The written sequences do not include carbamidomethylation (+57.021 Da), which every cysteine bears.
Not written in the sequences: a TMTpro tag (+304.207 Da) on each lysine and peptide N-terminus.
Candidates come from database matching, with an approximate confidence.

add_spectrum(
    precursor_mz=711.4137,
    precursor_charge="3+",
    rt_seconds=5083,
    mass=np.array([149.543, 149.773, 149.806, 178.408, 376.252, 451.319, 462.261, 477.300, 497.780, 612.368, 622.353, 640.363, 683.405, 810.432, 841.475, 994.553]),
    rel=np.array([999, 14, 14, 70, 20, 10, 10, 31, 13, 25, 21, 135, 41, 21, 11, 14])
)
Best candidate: SVFGDIALAIGGEFK (very likely, 90%)
Mods: only the fixed ones; Formula: C87[13C]14H160N18[15N]4O27; Calculated monoisotopic mass: 2131.2174 Da; Backbone bonds with an ion: 4 of 14; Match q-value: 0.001; Precursor neutral mass: 2131.219 Da; Specificity: one end was not made by the enzyme
Peak identities: y_1 451.32, b_5 810.43, y_5 841.48, b_7 994.55

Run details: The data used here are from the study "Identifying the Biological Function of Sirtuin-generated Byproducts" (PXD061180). The sample is from Homo sapiens. Sample conditions: strain: HCT116; material: cell lysate; extract: soluble fraction after 48-58 °C heat gradient; multiplexed treatments: water control, O-acetyl-ADP-ribose, ADP-ribose, nicotinamide, NAD, AMP (1 mM each). Digestion enzyme: trypsin. These are HCD spectra acquired on Orbitrap Fusion Lumos.